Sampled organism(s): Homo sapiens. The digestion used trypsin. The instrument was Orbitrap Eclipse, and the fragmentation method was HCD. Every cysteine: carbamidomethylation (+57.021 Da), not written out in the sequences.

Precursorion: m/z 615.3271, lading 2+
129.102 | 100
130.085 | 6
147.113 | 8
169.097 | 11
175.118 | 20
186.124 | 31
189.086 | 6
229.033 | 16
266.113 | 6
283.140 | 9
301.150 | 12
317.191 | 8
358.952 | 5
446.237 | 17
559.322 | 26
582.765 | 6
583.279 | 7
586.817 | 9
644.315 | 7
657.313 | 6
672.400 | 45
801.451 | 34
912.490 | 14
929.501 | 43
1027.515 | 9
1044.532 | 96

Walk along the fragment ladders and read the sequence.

The precursor at m/z 615.3271, charge 2+, has a neutral mass of 1228.640 Da.

y ladder (C-terminus first), start = water + proton (19.018):
y1 175.118: +156.100 = R
y3 317.191: +142.073 = tentatively A + A
y4 446.237: +129.046 = E
y5 559.322: +113.085 = L/I
y6 672.400: +113.078 = L/I
y7 801.451: +129.051 = E
y8 929.501: +128.050 = Q
y9 1044.532: +115.031 = D
Delta mass, final y ion to intact peptide (MH+): 185.11 = a gap consistent with G + K

b fragments, read from the N-terminus, starting with one proton (1.007):
b2 186.124: +185.117 = a gap consistent with G + K
b3 301.150: +115.026 = D

Combined: <gap 185.117>DQELLE<gap 142.073>R. These steps give only the mass of each gap. I and L are not distinguished.

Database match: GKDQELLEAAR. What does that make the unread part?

185.117 Da is GK, whose residues add up to 185.116.
142.073 Da is AA, whose residues add up to 142.074.
Calculated mass 1228.641 Da; observed 1228.640 Da.

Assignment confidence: 0.99
Peak labels:
* 169.097 = b2-NH3
* 175.118 = y1
* 186.124 = b2
* 283.140 = b3-H2O
* 301.150 = b3
* 317.191 = y3
* 446.237 = y4
* 559.322 = y5
* 586.817 = y10(2+)
* 672.400 = y6
* 801.451 = y7
* 912.490 = y8-NH3
* 929.501 = y8
* 1027.515 = y9-NH3
* 1044.532 = y9